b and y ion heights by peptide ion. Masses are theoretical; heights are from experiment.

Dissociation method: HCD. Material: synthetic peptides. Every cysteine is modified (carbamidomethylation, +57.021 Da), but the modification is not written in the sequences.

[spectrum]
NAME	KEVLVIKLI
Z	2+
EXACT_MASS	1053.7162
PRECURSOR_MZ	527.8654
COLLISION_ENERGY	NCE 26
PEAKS
245.186 Th, 44 [y2]
258.145 Th, 6 [b2]
357.213 Th, 13 [b3]
373.281 Th, 20 [y3]
405.776 Th, 5 [b7^2]
462.318 Th, 100 [b8^2]
470.297 Th, 11 [b4]
486.365 Th, 16 [y4]
569.366 Th, 26 [b5]
585.433 Th, 12 [y5]
682.450 Th, 51 [b6]
698.517 Th, 14 [y6]
797.586 Th, 20 [y7]
810.545 Th, 44 [b7]
923.629 Th, 6 [b8]
926.628 Th, 22 [y8]

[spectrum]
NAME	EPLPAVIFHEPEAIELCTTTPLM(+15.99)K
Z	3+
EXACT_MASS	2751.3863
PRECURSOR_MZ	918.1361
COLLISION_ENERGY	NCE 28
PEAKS
147.113 Th, 12 [y1]
227.103 Th, 20 [b2]
294.148 Th, 18 [y2]
340.187 Th, 16 [b3]
484.233 Th, 10 [y8^2]
504.285 Th, 100 [y4]
540.775 Th, 7 [y9^2]
605.333 Th, 29 [y5]
706.380 Th, 28 [y6]
715.869 Th, 10 [b13^2]
807.428 Th, 48 [y7]
810.405 Th, 9 [y14^2]
967.459 Th, 67 [y8]
1073.532 Th, 12 [y18^2]
1080.543 Th, 45 [y9]
1123.066 Th, 9 [y19^2]
1207.111 Th, 21 [y21^2]
1209.585 Th, 23 [y10]
1263.653 Th, 15 [y22^2]
1619.802 Th, 12 [y14]

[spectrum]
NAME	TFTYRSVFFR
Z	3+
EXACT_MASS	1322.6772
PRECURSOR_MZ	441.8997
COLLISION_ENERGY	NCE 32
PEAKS
175.119 Th, 12 [y1]
235.132 Th, 1 [y3^2]
249.123 Th, 5 [b2]
322.187 Th, 3 [y2]
406.232 Th, 2 [y6^2]
469.256 Th, 6 [y3]
487.764 Th, 13 [y7^2]
538.288 Th, 100 [y8^2]
568.324 Th, 3 [y4]
611.822 Th, 30 [y9^2]
655.356 Th, 11 [y5]
756.367 Th, 1 [b6]

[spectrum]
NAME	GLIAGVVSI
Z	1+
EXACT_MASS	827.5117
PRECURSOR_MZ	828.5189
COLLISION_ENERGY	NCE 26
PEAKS
171.113 Th, 1 [b2]
219.134 Th, 4 [y2]
284.197 Th, 12 [b3]
318.202 Th, 6 [y3]
355.234 Th, 9 [b4]
412.255 Th, 22 [b5]
417.271 Th, 2 [y4]
474.292 Th, 4 [y5]
511.324 Th, 100 [b6]
545.329 Th, 9 [y6]
610.392 Th, 51 [b7]
658.413 Th, 3 [y7]
697.424 Th, 17 [b8]

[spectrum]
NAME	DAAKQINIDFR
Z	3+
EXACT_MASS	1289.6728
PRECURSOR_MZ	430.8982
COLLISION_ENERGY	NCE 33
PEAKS
175.119 Th, 20 [y1]
187.071 Th, 18 [b2]
258.108 Th, 3 [b3]
275.653 Th, 1 [y4^2]
322.187 Th, 100 [y2]
386.203 Th, 5 [b4]
437.214 Th, 31 [y3]
514.262 Th, 18 [b5]
517.293 Th, 3 [y8^2]
550.298 Th, 13 [y4]
552.812 Th, 1 [y9^2]
627.346 Th, 6 [b6]
664.341 Th, 17 [y5]
741.389 Th, 2 [b7]
777.425 Th, 11 [y6]
905.484 Th, 11 [y7]

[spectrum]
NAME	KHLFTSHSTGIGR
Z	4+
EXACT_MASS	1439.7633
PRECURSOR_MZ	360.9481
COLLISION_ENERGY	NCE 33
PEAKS
127.087 Th, 2 [b3^3]
133.584 Th, 1 [b2^2]
173.116 Th, 1 [y3^2]
175.119 Th, 46 [y1]
176.109 Th, 1 [b4^3]
232.140 Th, 100 [y2]
252.150 Th, 5 [y5^2]
266.161 Th, 11 [b2]
284.489 Th, 1 [b7^3]
345.224 Th, 15 [y3]
364.196 Th, 21 [y7^2]
379.245 Th, 9 [b3]
402.246 Th, 37 [y4]
407.712 Th, 8 [y8^2]
438.230 Th, 2 [y12^3]
458.236 Th, 7 [y9^2]
503.294 Th, 21 [y5]
531.770 Th, 4 [y10^2]
590.326 Th, 31 [y6]
627.361 Th, 6 [b5]
727.385 Th, 3 [y7]
814.417 Th, 3 [y8]
915.464 Th, 1 [y9]

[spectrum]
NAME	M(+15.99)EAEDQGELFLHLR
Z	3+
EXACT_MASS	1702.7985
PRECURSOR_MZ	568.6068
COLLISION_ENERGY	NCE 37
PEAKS
175.119 Th, 38 [y1]
213.135 Th, 18 [y3^2]
269.677 Th, 11 [y4^2]
277.085 Th, 31 [b2]
288.203 Th, 33 [y2]
343.211 Th, 13 [y5^2]
348.122 Th, 23 [b3]
399.753 Th, 10 [y6^2]
425.262 Th, 85 [y3]
464.274 Th, 1 [y7^2]
477.165 Th, 10 [b4]
492.785 Th, 5 [y8^2]
538.346 Th, 91 [y4]
556.814 Th, 2 [y9^2]
592.192 Th, 10 [b5]
614.328 Th, 3 [y10^2]
678.849 Th, 2 [y11^2]
685.414 Th, 100 [y5]
714.367 Th, 1 [y12^2]
720.250 Th, 2 [b6]
777.272 Th, 4 [b7]
798.498 Th, 53 [y6]
906.315 Th, 3 [b8]
927.541 Th, 12 [y7]
984.562 Th, 33 [y8]
1112.621 Th, 5 [y9]
1227.648 Th, 5 [y10]
1356.691 Th, 1 [y11]

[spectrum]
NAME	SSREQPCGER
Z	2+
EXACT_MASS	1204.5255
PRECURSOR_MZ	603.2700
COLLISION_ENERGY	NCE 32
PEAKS
175.119 Th, 100 [y1]
331.172 Th, 18 [b3]
460.215 Th, 28 [b4]
588.274 Th, 93 [b5]
618.266 Th, 87 [y5]
746.325 Th, 26 [y6]
875.368 Th, 28 [y7]
1031.421 Th, 57 [b9]

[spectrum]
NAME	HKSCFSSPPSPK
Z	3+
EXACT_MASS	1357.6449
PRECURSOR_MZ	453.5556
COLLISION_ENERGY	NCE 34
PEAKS
147.113 Th, 20 [y1]
244.166 Th, 38 [y2]
263.155 Th, 36 [y5^2]
266.161 Th, 9 [b2]
330.650 Th, 6 [b5^2]
331.198 Th, 7 [y3]
353.193 Th, 7 [b3]
428.250 Th, 33 [y4]
525.303 Th, 100 [y5]
612.335 Th, 35 [y6]
699.367 Th, 20 [y7]
834.356 Th, 12 [b7]

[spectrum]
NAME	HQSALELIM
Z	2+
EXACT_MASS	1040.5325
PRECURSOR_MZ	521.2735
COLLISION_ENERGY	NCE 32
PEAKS
150.058 Th, 31 [y1]
263.142 Th, 15 [y2]
266.125 Th, 14 [b2]
333.664 Th, 4 [b6^2]
353.157 Th, 4 [b3]
424.194 Th, 11 [b4]
537.278 Th, 21 [b5]
666.321 Th, 100 [b6]
779.405 Th, 76 [b7]
892.489 Th, 7 [b8]

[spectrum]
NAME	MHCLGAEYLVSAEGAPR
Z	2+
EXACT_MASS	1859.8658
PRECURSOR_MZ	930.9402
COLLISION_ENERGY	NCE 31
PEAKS
175.119 Th, 9 [y1]
269.107 Th, 94 [b2]
272.172 Th, 9 [y2]
400.230 Th, 23 [y4]
429.137 Th, 52 [b3]
687.342 Th, 23 [y7]
786.410 Th, 16 [y8]
865.420 Th, 28 [y16^2]
899.495 Th, 20 [y9]
962.386 Th, 9 [b8]
1062.558 Th, 35 [y10]
1191.600 Th, 19 [y11]
1262.638 Th, 26 [y12]
1319.659 Th, 100 [y13]
1432.743 Th, 52 [y14]
1592.774 Th, 78 [y15]

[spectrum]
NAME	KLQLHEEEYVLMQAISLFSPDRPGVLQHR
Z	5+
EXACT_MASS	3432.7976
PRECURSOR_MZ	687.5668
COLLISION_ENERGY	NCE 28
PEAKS
175.119 Th, 9 [y1]
375.219 Th, 1 [b6^2]
440.236 Th, 1 [y3]
481.786 Th, 13 [y8^2]
504.261 Th, 4 [b8^2]
505.262 Th, 2 [b12^3]
539.299 Th, 2 [y9^2]
547.948 Th, 2 [b13^3]
553.320 Th, 2 [y4]
571.627 Th, 5 [b14^3]
585.793 Th, 16 [b9^2]
587.826 Th, 22 [y10^2]
620.388 Th, 2 [b5]
631.342 Th, 42 [y11^2]
635.327 Th, 47 [b10^2]
638.333 Th, 4 [b16^3]
691.869 Th, 59 [b11^2]
704.876 Th, 88 [y12^2]
757.390 Th, 19 [b12^2]
761.418 Th, 27 [y13^2]
786.412 Th, 2 [b20^3]
804.934 Th, 100 [y14^2]
821.419 Th, 19 [b13^2]
856.937 Th, 20 [b14^2]
861.476 Th, 19 [y15^2]
878.473 Th, 3 [b7]
896.995 Th, 17 [y16^2]
913.479 Th, 2 [b15^2]
956.995 Th, 2 [b16^2]
961.024 Th, 3 [y17^2]
1007.516 Th, 3 [b8]
1026.544 Th, 2 [y18^2]
1170.579 Th, 4 [b9]
1269.647 Th, 5 [b10]
1382.731 Th, 5 [b11]

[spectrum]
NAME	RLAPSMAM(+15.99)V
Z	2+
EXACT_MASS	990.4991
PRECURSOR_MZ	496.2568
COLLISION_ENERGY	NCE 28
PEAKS
118.086 Th, 7 [y1]
265.122 Th, 28 [y2]
270.192 Th, 2 [b2]
328.681 Th, 6 [b6^2]
336.159 Th, 8 [y3]
341.230 Th, 14 [b3]
364.200 Th, 28 [b7^2]
437.717 Th, 7 [b8^2]
438.282 Th, 1 [b4]
467.199 Th, 1 [y4]
525.314 Th, 14 [b5]
651.284 Th, 4 [y6]
656.355 Th, 60 [b6]
722.321 Th, 1 [y7]
727.392 Th, 100 [b7]
874.427 Th, 26 [b8]

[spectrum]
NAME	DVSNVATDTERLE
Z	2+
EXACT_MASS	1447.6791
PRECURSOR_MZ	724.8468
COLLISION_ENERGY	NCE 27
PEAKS
148.060 Th, 2 [y1]
215.103 Th, 25 [b2]
261.145 Th, 4 [y2]
302.135 Th, 6 [b3]
416.178 Th, 22 [b4]
417.246 Th, 6 [y3]
432.209 Th, 1 [y7^2]
515.246 Th, 35 [b5]
517.262 Th, 1 [y9^2]
546.288 Th, 5 [y4]
574.283 Th, 1 [y10^2]
586.283 Th, 6 [b6]
594.778 Th, 2 [b11^2]
617.799 Th, 2 [y11^2]
647.336 Th, 13 [y5]
651.320 Th, 1 [b12^2]
687.331 Th, 1 [b7]
762.363 Th, 17 [y6]
802.358 Th, 1 [b8]
863.411 Th, 42 [y7]
903.405 Th, 1 [b9]
934.448 Th, 100 [y8]
1033.516 Th, 15 [y9]
1147.559 Th, 7 [y10]
1188.549 Th, 2 [b11]
1234.591 Th, 12 [y11]
1301.633 Th, 1 [b12]